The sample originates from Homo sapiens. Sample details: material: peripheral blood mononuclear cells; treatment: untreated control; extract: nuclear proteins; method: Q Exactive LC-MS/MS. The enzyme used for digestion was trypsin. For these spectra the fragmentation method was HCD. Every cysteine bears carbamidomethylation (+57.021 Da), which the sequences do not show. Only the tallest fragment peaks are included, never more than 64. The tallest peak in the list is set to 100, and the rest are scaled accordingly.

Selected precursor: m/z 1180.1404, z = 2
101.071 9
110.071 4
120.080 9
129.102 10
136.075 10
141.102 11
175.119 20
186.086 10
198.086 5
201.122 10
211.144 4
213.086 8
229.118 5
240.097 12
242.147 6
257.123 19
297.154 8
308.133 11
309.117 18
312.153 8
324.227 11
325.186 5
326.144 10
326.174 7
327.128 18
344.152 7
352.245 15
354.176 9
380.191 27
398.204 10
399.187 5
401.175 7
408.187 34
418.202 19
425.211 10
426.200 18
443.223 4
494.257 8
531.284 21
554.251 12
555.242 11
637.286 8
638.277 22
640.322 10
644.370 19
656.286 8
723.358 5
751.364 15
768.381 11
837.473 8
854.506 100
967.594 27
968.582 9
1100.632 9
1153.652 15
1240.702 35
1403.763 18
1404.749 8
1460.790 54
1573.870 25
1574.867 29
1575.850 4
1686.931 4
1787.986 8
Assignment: QGASVETLLGYSWLPILLNER
Reliability: very strong, 99%
Precursor error: +3.3 ppm
Intensity explained: 66%
Bonds covered: 17 of 20
Protein: Dedicator of cytokinesis protein 8 (DOCK8, Q8NF50)
Position in protein: 658-678
Organism: Homo sapiens
Measured neutral mass: 2358.266 Da
Matched peaks: 854.51 -> y7; 1460.79 -> y12; 1240.70 -> y10; 1574.87 -> y13 M+1; 967.59 -> y8; 1573.87 -> y13; 531.28 -> y4; 175.12 -> y1; 418.20 -> y3; 644.37 -> y5; 257.12 -> b3; 327.13 -> b4-NH3; 426.20 -> b5-NH3; 1403.76 -> y11; 1153.65 -> y9; 240.10 -> b3-NH3; 554.25 -> b6-H2O; 324.23 -> internal LPI; 555.24 -> b6-NH3; 768.38 -> b8-H2O; 186.09 -> b2; 136.08 -> immonium Y; 201.12 -> internal VE-CO; 425.21 -> b5-H2O; 326.14 -> b4-H2O; 101.07 -> a1; 1787.99 -> y15; 837.47 -> y7-NH3; 656.29 -> b7-NH3; 401.18 -> y3-NH3; 344.15 -> b4; 229.12 -> internal VE; 443.22 -> b5; 211.14 -> internal LP; 1686.93 -> y14